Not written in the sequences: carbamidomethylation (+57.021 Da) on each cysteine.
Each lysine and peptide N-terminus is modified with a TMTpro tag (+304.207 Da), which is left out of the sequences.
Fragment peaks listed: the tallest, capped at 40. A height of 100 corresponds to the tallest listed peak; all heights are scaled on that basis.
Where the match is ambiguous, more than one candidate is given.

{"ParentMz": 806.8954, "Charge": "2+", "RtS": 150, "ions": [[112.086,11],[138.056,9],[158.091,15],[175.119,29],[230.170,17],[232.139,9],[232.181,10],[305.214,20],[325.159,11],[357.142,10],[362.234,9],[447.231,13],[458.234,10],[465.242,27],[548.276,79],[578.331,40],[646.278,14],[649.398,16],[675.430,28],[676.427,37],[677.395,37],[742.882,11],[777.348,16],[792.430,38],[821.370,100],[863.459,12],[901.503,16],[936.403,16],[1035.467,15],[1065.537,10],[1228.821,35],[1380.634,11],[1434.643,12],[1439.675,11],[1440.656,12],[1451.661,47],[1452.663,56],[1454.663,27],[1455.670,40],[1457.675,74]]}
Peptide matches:
  CLVDASDTSQGR 99%
Mods: only the fixed ones
Elemental formula: C58[13C]7H110N18[15N]2O25S
Monoisotopic mass: 1611.7847 Da
Mass error: -5.3 ppm
Source protein: NAD(+) hydrolase SARM1 (SARM1, Q6SZW1)
Protein positions: 311-322
Precursor neutral mass: 1611.776 Da
Fragment ions: 175.12 = y1; 232.14 = y2; 447.23 = y4; 548.28 = y5; 821.37 = y8; 936.40 = y9; 1035.47 = y10; 465.24 = b1; 578.33 = b2; 677.40 = b3; 792.43 = b4; 863.46 = b5; 158.09 = y1-NH3; 646.28 = y6-NH3; 649.40 = a3; 112.09 = Imm-R-NH3; 305.21 = cleaved tag

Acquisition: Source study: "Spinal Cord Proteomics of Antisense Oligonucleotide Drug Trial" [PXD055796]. This sample is of Homo sapiens origin. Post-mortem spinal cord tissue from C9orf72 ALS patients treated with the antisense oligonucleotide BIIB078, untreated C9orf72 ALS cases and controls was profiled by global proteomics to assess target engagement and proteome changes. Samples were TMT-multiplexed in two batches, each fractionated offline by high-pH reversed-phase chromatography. Recorded for this sample: run type: fraction series; material: spinal cord tissue; extract: high-pH reversed-phase peptide fraction; fraction: 54. Digest: trypsin. Acquired on Orbitrap Astral with HCD.